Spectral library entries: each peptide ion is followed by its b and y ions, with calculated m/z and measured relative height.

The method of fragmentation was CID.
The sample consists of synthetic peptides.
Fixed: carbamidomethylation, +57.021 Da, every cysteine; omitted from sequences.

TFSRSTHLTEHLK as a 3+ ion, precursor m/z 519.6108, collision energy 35
<peaks>
m/z 147.113; int 18; id y1,
m/z 199.132; int 9; id y3^2,
m/z 246.632; int 7; id b4^2,
m/z 249.123; int 83; id b2,
m/z 260.197; int 109; id y2,
m/z 290.148; int 8; id b5^2,
m/z 314.177; int 10; id y5^2,
m/z 336.155; int 12; id b3,
m/z 340.672; int 4; id b6^2,
m/z 370.719; int 87; id y6^2,
m/z 397.256; int 134; id y3,
m/z 409.201; int 839; id b7^2,
m/z 439.248; int 156; id y7^2,
m/z 465.743; int 499; id b8^2,
m/z 489.772; int 61; id y8^2,
m/z 492.257; int 97; id b4,
m/z 516.267; int 8; id b9^2,
m/z 526.298; int 64; id y4,
m/z 533.288; int 13; id y9^2,
m/z 579.289; int 19; id b5,
m/z 580.788; int 208; id b10^2,
m/z 611.339; int 49; id y10^2,
m/z 627.346; int 1000; id y5,
m/z 649.318; int 994; id b11^2,
m/z 654.855; int 978; id y11^2,
m/z 680.336; int 191; id b6,
m/z 705.860; int 929; id b12^2,
m/z 728.389; int 282; id y12^2,
m/z 740.430; int 703; id y6,
m/z 817.395; int 296; id b7,
m/z 877.489; int 16; id y7,
m/z 930.479; int 40; id b8,
m/z 978.537; int 1; id y8,
m/z 1031.527; int 11; id b9,
m/z 1065.569; int 3; id y9,
m/z 1160.569; int 68; id b10,
m/z 1297.628; int 1; id b11
</peaks>

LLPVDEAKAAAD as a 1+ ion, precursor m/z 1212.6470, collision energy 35
<peaks>
m/z 423.297; int 16; id b4,
m/z 475.251; int 38; id y5,
m/z 538.324; int 11; id b5,
m/z 546.288; int 51; id y6,
m/z 667.366; int 46; id b6,
m/z 675.331; int 63; id y7,
m/z 738.403; int 157; id b7,
m/z 790.358; int 32; id y8,
m/z 866.498; int 123; id b8,
m/z 889.426; int 1; id y9,
m/z 937.535; int 740; id b9,
m/z 986.479; int 441; id y10,
m/z 1008.572; int 1000; id b10,
m/z 1079.609; int 896; id b11,
m/z 1099.563; int 12; id y11
</peaks>

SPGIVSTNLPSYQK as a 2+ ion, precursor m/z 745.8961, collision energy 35
<peaks>
m/z 242.114; int 86; id b3,
m/z 275.171; int 25; id y2,
m/z 355.198; int 179; id b4,
m/z 425.227; int 5; id y7^2,
m/z 438.235; int 34; id y3,
m/z 454.266; int 211; id b5,
m/z 475.751; int 4; id y8^2,
m/z 519.267; int 8; id y9^2,
m/z 525.267; int 70; id y4,
m/z 541.298; int 31; id b6,
m/z 568.801; int 11; id y10^2,
m/z 622.320; int 928; id y5,
m/z 625.343; int 24; id y11^2,
m/z 642.346; int 18; id b7,
m/z 653.854; int 27; id y12^2,
m/z 702.380; int 114; id y13^2,
m/z 735.404; int 150; id y6,
m/z 756.389; int 18; id b8,
m/z 849.446; int 211; id y7,
m/z 869.473; int 285; id b9,
m/z 950.494; int 255; id y8,
m/z 966.525; int 28; id b10,
m/z 1037.526; int 988; id y9,
m/z 1053.557; int 20; id b11,
m/z 1136.595; int 1000; id y10,
m/z 1216.621; int 51; id b12,
m/z 1249.679; int 34; id y11,
m/z 1306.700; int 69; id y12,
m/z 1344.679; int 49; id b13,
m/z 1403.753; int 4; id y13
</peaks>

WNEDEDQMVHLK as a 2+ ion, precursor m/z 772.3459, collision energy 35
<peaks>
m/z 260.197; int 114; id y2,
m/z 301.130; int 151; id b2,
m/z 378.215; int 9; id y6^2,
m/z 397.256; int 433; id y3,
m/z 430.172; int 96; id b3,
m/z 496.324; int 259; id y4,
m/z 500.250; int 21; id y8^2,
m/z 545.199; int 111; id b4,
m/z 557.763; int 59; id y9^2,
m/z 622.285; int 227; id y10^2,
m/z 627.365; int 283; id y5,
m/z 642.751; int 58; id b10^2,
m/z 674.242; int 95; id b5,
m/z 679.306; int 382; id y11^2,
m/z 699.293; int 177; id b11^2,
m/z 755.423; int 1000; id y6,
m/z 789.269; int 150; id b6,
m/z 870.450; int 416; id y7,
m/z 917.327; int 44; id b7,
m/z 999.493; int 371; id y8,
m/z 1048.368; int 74; id b8,
m/z 1114.520; int 500; id y9,
m/z 1147.436; int 196; id b9,
m/z 1243.562; int 538; id y10,
m/z 1284.495; int 216; id b10,
m/z 1357.605; int 71; id y11,
m/z 1397.579; int 211; id b11
</peaks>

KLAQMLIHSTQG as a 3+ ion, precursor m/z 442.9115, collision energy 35
<peaks>
m/z 157.115; int 3; id b3^2,
m/z 204.098; int 25; id y2,
m/z 221.145; int 9; id b4^2,
m/z 242.186; int 11; id b2,
m/z 265.122; int 3; id y5^2,
m/z 286.665; int 28; id b5^2,
m/z 305.146; int 3; id y3,
m/z 313.223; int 16; id b3,
m/z 321.664; int 4; id y6^2,
m/z 343.207; int 264; id b6^2,
m/z 378.206; int 7; id y7^2,
m/z 392.178; int 20; id y4,
m/z 399.749; int 27; id b7^2,
m/z 441.282; int 1; id b4,
m/z 468.278; int 54; id b8^2,
m/z 507.755; int 4; id y9^2,
m/z 529.237; int 66; id y5,
m/z 543.274; int 51; id y10^2,
m/z 562.318; int 223; id b10^2,
m/z 572.323; int 195; id b5,
m/z 599.816; int 18; id y11^2,
m/z 626.348; int 1000; id b11^2,
m/z 642.321; int 38; id y6,
m/z 685.407; int 22; id b6,
m/z 755.405; int 10; id y7,
m/z 798.491; int 4; id b7,
m/z 886.445; int 1; id y8,
m/z 935.549; int 1; id b8,
m/z 1014.504; int 1; id y9,
m/z 1123.629; int 1; id b10
</peaks>

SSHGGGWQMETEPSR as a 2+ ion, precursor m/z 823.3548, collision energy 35
<peaks>
m/z 262.151; int 4; id y2,
m/z 312.130; int 35; id b3,
m/z 335.141; int 1; id b7^2,
m/z 359.204; int 166; id y3,
m/z 369.152; int 24; id b4,
m/z 399.170; int 1; id b8^2,
m/z 425.192; int 2; id y7^2,
m/z 426.173; int 23; id b5,
m/z 483.195; int 25; id b6,
m/z 488.246; int 45; id y4,
m/z 489.221; int 14; id y8^2,
m/z 529.211; int 17; id b10^2,
m/z 582.261; int 11; id y9^2,
m/z 589.294; int 107; id y5,
m/z 639.283; int 18; id y11^2,
m/z 644.257; int 6; id b12^2,
m/z 667.793; int 10; id y12^2,
m/z 669.274; int 68; id b7,
m/z 718.337; int 118; id y6,
m/z 736.299; int 1000; id b14^2,
m/z 736.323; int 1000; id y13^2,
m/z 779.839; int 54; id y14^2,
m/z 797.333; int 106; id b8,
m/z 849.377; int 113; id y7,
m/z 928.373; int 51; id b9,
m/z 977.436; int 118; id y8,
m/z 1057.416; int 78; id b10,
m/z 1158.463; int 30; id b11,
m/z 1163.515; int 54; id y9,
m/z 1220.536; int 55; id y10,
m/z 1277.558; int 117; id y11,
m/z 1287.506; int 164; id b12,
m/z 1334.579; int 274; id y12,
m/z 1384.559; int 5; id b13,
m/z 1471.591; int 11; id b14,
m/z 1471.638; int 11; id y13
</peaks>

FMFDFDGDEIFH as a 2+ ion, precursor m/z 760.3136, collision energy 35
<peaks>
m/z 279.116; int 182; id b2,
m/z 303.145; int 51; id y2,
m/z 416.229; int 59; id y3,
m/z 426.185; int 67; id b3,
m/z 490.211; int 26; id y8^2,
m/z 541.212; int 185; id b4,
m/z 545.272; int 88; id y4,
m/z 547.725; int 2; id y9^2,
m/z 621.259; int 387; id y10^2,
m/z 660.299; int 130; id y5,
m/z 686.779; int 123; id y11^2,
m/z 688.280; int 151; id b5,
m/z 717.320; int 422; id y6,
m/z 803.307; int 148; id b6,
m/z 832.347; int 580; id y7,
m/z 860.328; int 20; id b7,
m/z 975.355; int 53; id b8,
m/z 979.416; int 502; id y8,
m/z 1094.443; int 520; id y9,
m/z 1104.398; int 55; id b9,
m/z 1217.482; int 48; id b10,
m/z 1241.511; int 1000; id y10,
m/z 1364.550; int 37; id b11,
m/z 1372.551; int 14; id y11
</peaks>

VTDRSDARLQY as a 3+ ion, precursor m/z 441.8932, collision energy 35
<peaks>
m/z 182.081; int 131; id y1,
m/z 201.123; int 73; id b2,
m/z 236.629; int 3; id b4^2,
m/z 280.145; int 6; id b5^2,
m/z 290.166; int 1; id y4^2,
m/z 310.140; int 7; id y2,
m/z 316.150; int 2; id b3,
m/z 325.685; int 4; id y5^2,
m/z 337.659; int 29; id b6^2,
m/z 373.177; int 9; id b7^2,
m/z 383.198; int 3; id y6^2,
m/z 423.224; int 16; id y3,
m/z 426.714; int 36; id y7^2,
m/z 451.228; int 17; id b8^2,
m/z 472.251; int 8; id b4,
m/z 504.765; int 10; id y8^2,
m/z 507.770; int 27; id b9^2,
m/z 559.283; int 2; id b5,
m/z 571.799; int 1000; id b10^2,
m/z 579.325; int 9; id y4,
m/z 612.802; int 768; id y10^2,
m/z 650.362; int 23; id y5,
m/z 674.310; int 16; id b6,
m/z 745.348; int 1; id b7,
m/z 765.389; int 3; id y6,
m/z 852.421; int 1; id y7,
m/z 901.449; int 1; id b8
</peaks>

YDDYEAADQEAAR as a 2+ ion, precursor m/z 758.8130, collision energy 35
<peaks>
m/z 246.156; int 58; id y2,
m/z 279.098; int 73; id b2,
m/z 317.193; int 100; id y3,
m/z 345.164; int 1; id y6^2,
m/z 394.124; int 219; id b3,
m/z 416.201; int 1; id y8^2,
m/z 446.236; int 150; id y4,
m/z 480.723; int 8; id y9^2,
m/z 557.188; int 159; id b4,
m/z 562.254; int 13; id y10^2,
m/z 574.294; int 397; id y5,
m/z 619.768; int 43; id y11^2,
m/z 677.281; int 10; id y12^2,
m/z 686.230; int 339; id b5,
m/z 689.321; int 688; id y6,
m/z 760.358; int 1; id y7,
m/z 828.305; int 249; id b7,
m/z 831.396; int 1000; id y8,
m/z 943.332; int 164; id b8,
m/z 960.438; int 513; id y9,
m/z 1071.390; int 84; id b9,
m/z 1123.501; int 135; id y10,
m/z 1200.433; int 76; id b10,
m/z 1238.528; int 115; id y11,
m/z 1271.470; int 93; id b11,
m/z 1342.507; int 75; id b12,
m/z 1353.555; int 11; id y12
</peaks>

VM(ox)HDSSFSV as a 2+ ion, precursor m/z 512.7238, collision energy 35
<peaks>
m/z 205.118; int 592; id y2,
m/z 247.111; int 18; id b2,
m/z 250.102; int 1; id b4^2,
m/z 293.618; int 3; id b5^2,
m/z 337.134; int 6; id b6^2,
m/z 352.187; int 103; id y3,
m/z 384.170; int 38; id b3,
m/z 410.668; int 87; id b7^2,
m/z 439.219; int 31; id y4,
m/z 454.184; int 904; id b8^2,
m/z 463.190; int 138; id y8^2,
m/z 499.197; int 56; id b4,
m/z 526.251; int 17; id y5,
m/z 586.229; int 112; id b5,
m/z 641.278; int 21; id y6,
m/z 673.261; int 184; id b6,
m/z 778.337; int 32; id y7,
m/z 820.329; int 1000; id b7,
m/z 907.361; int 321; id b8,
m/z 925.372; int 40; id y8
</peaks>

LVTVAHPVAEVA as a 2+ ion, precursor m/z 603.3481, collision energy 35
<peaks>
m/z 189.123; int 33; id y2,
m/z 213.160; int 16; id b2,
m/z 311.190; int 2; id b6^2,
m/z 314.207; int 10; id b3,
m/z 318.166; int 8; id y3,
m/z 389.203; int 85; id y4,
m/z 397.214; int 6; id y8^2,
m/z 409.250; int 3; id b8^2,
m/z 413.276; int 15; id b4,
m/z 444.769; int 10; id b9^2,
m/z 484.313; int 70; id b5,
m/z 488.271; int 12; id y5,
m/z 497.272; int 17; id y10^2,
m/z 509.290; int 196; id b10^2,
m/z 546.806; int 20; id y11^2,
m/z 558.824; int 1000; id b11^2,
m/z 585.324; int 489; id y6,
m/z 621.372; int 19; id b6,
m/z 718.425; int 5; id b7,
m/z 722.383; int 19; id y7,
m/z 793.420; int 35; id y8,
m/z 817.493; int 41; id b8,
m/z 888.530; int 41; id b9,
m/z 892.489; int 16; id y9,
m/z 993.536; int 78; id y10,
m/z 1017.573; int 339; id b10,
m/z 1092.605; int 3; id y11,
m/z 1116.641; int 11; id b11
</peaks>

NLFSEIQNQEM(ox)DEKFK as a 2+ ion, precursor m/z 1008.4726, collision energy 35
<peaks>
m/z 294.181; int 90; id y2,
m/z 375.203; int 267; id b3,
m/z 422.276; int 144; id y3,
m/z 462.235; int 45; id b4,
m/z 551.319; int 423; id y4,
m/z 591.277; int 158; id b5,
m/z 656.796; int 16; id y10^2,
m/z 666.346; int 153; id y5,
m/z 704.361; int 203; id b6,
m/z 713.338; int 100; id y11^2,
m/z 777.859; int 79; id y12^2,
m/z 813.381; int 326; id y6,
m/z 821.375; int 532; id y13^2,
m/z 832.420; int 149; id b7,
m/z 861.886; int 88; id b14^2,
m/z 894.909; int 477; id y14^2,
m/z 935.420; int 71; id b15^2,
m/z 942.424; int 285; id y7,
m/z 946.463; int 146; id b8,
m/z 951.451; int 121; id y15^2,
m/z 1070.482; int 211; id y8,
m/z 1074.521; int 132; id b9,
m/z 1184.525; int 1000; id y9,
m/z 1203.564; int 111; id b10,
m/z 1312.584; int 542; id y10,
m/z 1350.599; int 80; id b11,
m/z 1425.668; int 365; id y11,
m/z 1465.626; int 203; id b12,
m/z 1554.710; int 126; id y12,
m/z 1594.669; int 173; id b13,
m/z 1641.742; int 306; id y13,
m/z 1722.764; int 102; id b14,
m/z 1788.811; int 61; id y14,
m/z 1869.832; int 56; id b15
</peaks>